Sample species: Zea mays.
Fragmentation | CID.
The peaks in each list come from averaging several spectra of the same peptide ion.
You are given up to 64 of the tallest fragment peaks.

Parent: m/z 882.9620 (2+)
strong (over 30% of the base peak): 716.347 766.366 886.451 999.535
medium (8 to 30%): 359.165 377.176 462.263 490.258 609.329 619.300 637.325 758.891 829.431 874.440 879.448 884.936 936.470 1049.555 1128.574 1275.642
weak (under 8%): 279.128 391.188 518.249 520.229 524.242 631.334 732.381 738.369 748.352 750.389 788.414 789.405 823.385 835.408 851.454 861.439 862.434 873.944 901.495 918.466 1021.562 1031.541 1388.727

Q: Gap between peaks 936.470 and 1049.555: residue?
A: A difference of 113.085 is observed; it matches leucine or isoleucine (L/I), residue mass 113.084.

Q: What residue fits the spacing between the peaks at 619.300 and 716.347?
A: The gap amounts to 97.047; the matching residue is proline (P) at residue mass 97.053.

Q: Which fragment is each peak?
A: 391.188 [y3] | 520.229 [y4] | 619.300 [y5] | 716.347 [y6] | 829.431 [y7] | 886.451 [y8] | 999.535 [y9] | 1128.574 [y10] | 1275.642 [y11] | 1388.727 [y12] | 758.891 [y13++] | 377.176 [b3] | 490.258 [b4] | 637.325 [b5] | 766.366 [b6] | 879.448 [b7] | 936.470 [b8] | 1049.555 [b9] | 359.165 [b3-H2O] | 748.352 [b6-H2O] | 861.439 [b7-H2O] | 918.466 [b8-H2O] | 1031.541 [b9-H2O] | 462.263 [a4] | 609.329 [a5] | 738.369 [a6] | 851.454 [a7] | 1021.562 [a9] | 873.944 [prec-H2O++] | 874.440 [prec-NH3++] | 518.249 [internal QIFE]

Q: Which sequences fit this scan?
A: FTQIFEIGIPVESER, secure, 99%